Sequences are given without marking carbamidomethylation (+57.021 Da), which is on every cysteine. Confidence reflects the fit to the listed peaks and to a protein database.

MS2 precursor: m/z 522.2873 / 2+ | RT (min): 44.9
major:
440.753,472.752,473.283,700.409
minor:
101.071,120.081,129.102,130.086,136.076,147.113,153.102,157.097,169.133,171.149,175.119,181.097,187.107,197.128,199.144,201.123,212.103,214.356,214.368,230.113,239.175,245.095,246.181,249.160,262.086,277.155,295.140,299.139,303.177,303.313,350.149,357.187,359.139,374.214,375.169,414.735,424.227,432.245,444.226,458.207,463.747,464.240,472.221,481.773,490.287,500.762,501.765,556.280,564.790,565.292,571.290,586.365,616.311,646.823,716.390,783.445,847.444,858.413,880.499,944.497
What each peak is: 175.12 y1 +R, 303.18 y2 +Q, 374.21 y3 +A, 473.28 y4 +V, 586.37 y5 +I, 700.41 y6 +N, 847.44 y7 +M[Oxidation], 424.23 y7++, 944.50 y8 +P, 472.75 y8++, 197.13 b2 +VP, 458.21 b4 +M[Oxidation]N, 571.29 b5 +I, 357.19 y3-NH3, 783.45 y7-CH4SO, 880.50 y8-CH4SO, 440.75 y8-CH4SO++, 464.24 y8-NH3++, 169.13 a2, 490.29 parent-CH4SO++, 245.10 internal PM[Oxidation], 262.09 internal M[Oxidation]N, 359.14 internal PM[Oxidation]N, 375.17 internal M[Oxidation]NI, 472.22 internal PM[Oxidation]NI, 101.07 Imm-Q
Peptide call: VPM[Oxidation]NIVAQR, confident, 99%
Modifications: oxidation on M3
Chemical formula: C44H78N14O13S
Calculated mass: 1042.5594 Da
Precursor mass error: +0.7 ppm
Matched intensity: 70%
Bonds covered: 8 of 8
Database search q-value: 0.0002
Neutral mass: 1042.560 Da

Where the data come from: Digestion: trypsin. Run on Q Exactive HF.